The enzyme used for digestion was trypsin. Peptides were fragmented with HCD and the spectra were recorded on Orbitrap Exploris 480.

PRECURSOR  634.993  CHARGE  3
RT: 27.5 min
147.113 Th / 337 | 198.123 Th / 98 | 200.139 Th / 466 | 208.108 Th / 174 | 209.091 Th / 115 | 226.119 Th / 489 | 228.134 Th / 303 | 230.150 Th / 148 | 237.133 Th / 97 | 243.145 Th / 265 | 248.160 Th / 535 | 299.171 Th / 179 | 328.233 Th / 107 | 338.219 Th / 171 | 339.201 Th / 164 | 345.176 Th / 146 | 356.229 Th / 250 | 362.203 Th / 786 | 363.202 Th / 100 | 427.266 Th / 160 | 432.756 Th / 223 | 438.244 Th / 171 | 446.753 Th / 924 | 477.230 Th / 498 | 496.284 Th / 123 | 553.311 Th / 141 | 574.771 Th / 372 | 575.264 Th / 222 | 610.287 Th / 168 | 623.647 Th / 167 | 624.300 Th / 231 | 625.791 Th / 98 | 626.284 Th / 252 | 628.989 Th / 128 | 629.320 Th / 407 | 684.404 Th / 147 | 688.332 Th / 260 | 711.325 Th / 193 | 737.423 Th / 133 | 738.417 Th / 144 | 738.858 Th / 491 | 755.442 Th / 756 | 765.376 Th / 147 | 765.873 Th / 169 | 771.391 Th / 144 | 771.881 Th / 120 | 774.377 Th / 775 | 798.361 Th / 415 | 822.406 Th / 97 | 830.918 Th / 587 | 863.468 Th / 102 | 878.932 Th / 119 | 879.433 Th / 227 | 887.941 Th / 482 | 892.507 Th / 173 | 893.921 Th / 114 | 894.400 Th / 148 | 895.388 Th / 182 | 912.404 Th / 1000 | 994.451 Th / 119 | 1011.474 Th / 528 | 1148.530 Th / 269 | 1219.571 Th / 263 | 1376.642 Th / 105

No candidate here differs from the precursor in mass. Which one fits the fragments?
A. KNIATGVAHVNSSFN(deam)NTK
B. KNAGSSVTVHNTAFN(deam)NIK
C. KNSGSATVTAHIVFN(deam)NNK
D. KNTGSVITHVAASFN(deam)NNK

Candidate A, KNIATGVAHVNSSFN(deam)NTK.

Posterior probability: 0.98
Fragment ions: 912.404 y8; 446.753 b9²⁺; 362.203 y3; 774.377 y15²⁺; 755.442 b8; 830.918 y16²⁺; 248.160 y2; 1011.474 y9; 477.230 y4; 738.858 y14²⁺; 226.119 b2-NH3; 887.941 y17²⁺; 200.139 int NI-CO; 798.361 y7; 629.320 parent-NH3³⁺; 574.771 y10²⁺; 147.113 y1; 228.134 int NI; 1148.530 y10; 243.145 b2; 1219.571 y11; 688.332 y13²⁺; 356.229 b3; 624.300 y5; 879.433 y17-NH3²⁺; 711.325 y6; 299.171 int NIA; 892.507 b9; 338.219 b3-H2O; 438.244 b9-NH3²⁺; 765.873 y15-H2O²⁺+i; 610.287 y11²⁺; 339.201 b3-NH3; 427.266 b4; 230.150 y2-H2O; 894.400 y8-H2O; 684.404 b7; 765.376 y15-H2O²⁺; 345.176 y3-NH3; 738.417 b8-NH3; 771.391 b15²⁺; 553.311 b11²⁺; 737.423 b8-H2O; 628.989 parent-H2O³⁺; 496.284 b10²⁺; 878.932 b17²⁺; 994.451 y9-NH3; 328.233 a3; 237.133 int HV; 822.406 y16-NH3²⁺